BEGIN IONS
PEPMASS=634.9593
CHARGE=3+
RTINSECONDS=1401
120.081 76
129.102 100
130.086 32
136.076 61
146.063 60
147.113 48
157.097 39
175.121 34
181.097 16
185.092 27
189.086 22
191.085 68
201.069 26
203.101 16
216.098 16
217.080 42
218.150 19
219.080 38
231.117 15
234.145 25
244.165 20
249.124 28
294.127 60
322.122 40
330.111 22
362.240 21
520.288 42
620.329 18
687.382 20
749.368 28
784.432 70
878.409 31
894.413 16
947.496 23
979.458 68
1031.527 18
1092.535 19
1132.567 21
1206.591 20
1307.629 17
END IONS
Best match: MSEFTTNLTEEEEKSK
Confidence in the match: near certain
PTMs: none
Formula: C79H127N19O33S
Precursor error: -0.2 ppm
Share of listed intensity explained: 58%
Cleavages seen: 11 of 15
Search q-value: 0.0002
Protein: Myosin-9 (MYH9, P14105)
Species: Gallus gallus
Fragment annotation: 129.102 y1-H2O; 120.081 Imm-F; 979.458 y8; 191.085 a2; 147.113 y1; 217.080 SE internal; 219.080 b2; 130.086 y1-NH3; 878.409 y7; 249.124 FT internal; 749.368 y6; 185.092 TT-H2O internal; 201.069 b2-H2O; 234.145 y2; 330.111 b3-H2O; 189.086 SE-CO internal; 362.240 y3; 1206.591 y10; 1092.535 y9; 620.329 y5; 1307.629 y11; 203.101 TT internal; 216.098 TN internal

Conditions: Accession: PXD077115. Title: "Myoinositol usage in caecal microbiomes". The sample under study is from Gallus gallus. Sample details: material: enrichment culture cell pellet from caecal digesta; treatment: 13C-labelled myo-inositol, 1 mM; dose: 1 mM; time: 8 hour incubation; medium: anaerobic minimal medium, 39 °C. Protein digestion was performed with trypsin. Spectra were acquired by HCD fragmentation; the instrument was Q Exactive HF.